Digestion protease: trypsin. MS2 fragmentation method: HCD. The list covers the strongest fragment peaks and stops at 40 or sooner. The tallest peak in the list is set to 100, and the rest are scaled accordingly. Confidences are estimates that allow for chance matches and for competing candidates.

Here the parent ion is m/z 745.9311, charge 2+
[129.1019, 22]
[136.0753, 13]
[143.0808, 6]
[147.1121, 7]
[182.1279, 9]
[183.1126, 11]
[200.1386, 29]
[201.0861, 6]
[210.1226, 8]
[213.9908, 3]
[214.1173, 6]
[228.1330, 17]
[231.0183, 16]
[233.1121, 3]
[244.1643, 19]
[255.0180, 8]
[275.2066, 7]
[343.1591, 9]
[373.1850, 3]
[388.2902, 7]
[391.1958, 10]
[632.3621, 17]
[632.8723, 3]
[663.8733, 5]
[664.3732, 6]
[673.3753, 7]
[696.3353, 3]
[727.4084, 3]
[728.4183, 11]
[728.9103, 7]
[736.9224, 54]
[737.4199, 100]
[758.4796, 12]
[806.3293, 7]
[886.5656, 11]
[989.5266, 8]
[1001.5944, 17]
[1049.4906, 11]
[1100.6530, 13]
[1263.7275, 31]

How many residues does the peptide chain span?
12 residues long.

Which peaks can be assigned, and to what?
147.1121 is y1+, 275.2066 is y2+, 388.2902 is y3+, 758.4796 is y6+, 886.5656 is y7+, 1001.5944 is y8+, 1100.6530 is y9+, 1263.7275 is y10+, 632.3621 is y10++, 228.1330 is b2+, 391.1958 is b3+, 129.1019 is y1-H2O+, 210.1226 is b2-H2O+, 373.1850 is b3-H2O+, 663.8733 is b11-H2O++, 200.1386 is a2+, 736.9224 is parent-H2O++, 737.4199 is parent-NH3++, 136.0753 is Y immonium, 664.3732 is b11-H2O++ isotope

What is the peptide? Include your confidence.
QVYVDKLQELKK (confidence 0.99)

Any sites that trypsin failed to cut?
Number missed: 2, directly after K6 and K11.

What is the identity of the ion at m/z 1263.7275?
The peak at m/z 1263.7275 comes from y10+, that is, the last 10 residues (YVDKLQELKK), charge 1+.

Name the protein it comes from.
Heat shock 70 kDa protein 4L (HSPA4L, O95757), residues 672 to 683.